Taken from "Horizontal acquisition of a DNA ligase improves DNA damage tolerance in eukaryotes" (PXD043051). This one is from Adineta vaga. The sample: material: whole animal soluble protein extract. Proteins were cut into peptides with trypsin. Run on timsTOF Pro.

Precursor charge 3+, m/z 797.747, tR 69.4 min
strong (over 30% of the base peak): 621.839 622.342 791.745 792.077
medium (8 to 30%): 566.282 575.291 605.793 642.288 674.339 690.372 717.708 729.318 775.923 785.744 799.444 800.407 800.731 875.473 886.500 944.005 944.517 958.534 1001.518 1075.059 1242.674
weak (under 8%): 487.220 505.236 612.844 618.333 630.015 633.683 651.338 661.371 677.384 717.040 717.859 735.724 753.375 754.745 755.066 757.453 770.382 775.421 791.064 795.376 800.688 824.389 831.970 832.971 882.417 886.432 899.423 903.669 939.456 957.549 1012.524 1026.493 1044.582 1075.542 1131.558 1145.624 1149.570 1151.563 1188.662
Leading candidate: ELFDHSIGIHPTSAEEIVQIR (confidence 99%)
Formula: C106H167N29O34
Calculated monoisotopic mass: 2390.2230 Da
Cleavages seen: 15 of 20
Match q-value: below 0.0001
Observed mass: 2390.219 Da
Ion assignments:
  487.220 b4-H2O
  505.236 b4
  566.282 b10-H2O++
  575.291 b10++
  612.844 y11-H2O++
  621.839 y11++
  622.342 y11++ 13C
  642.288 b5
  674.339 b12++
  690.372 y12++
  717.040 y19+++
  717.859 b13++
  729.318 b6
  753.375 b14++
  757.453 y6
  775.421 y14++
  775.923 y14++ 13C
  791.745 parent-H2O+++
  792.077 parent-NH3+++
  824.389 b7-H2O
  831.970 y15++
  875.473 y16++
  882.417 b16++
  886.500 y7
  899.423 b8
  944.005 y17++
  957.549 y8
  1001.518 y18++
  1012.524 b9
  1044.582 y9
  1075.059 y19++
  1131.558 b10-H2O
  1145.624 y10
  1149.570 b10
  1242.674 y11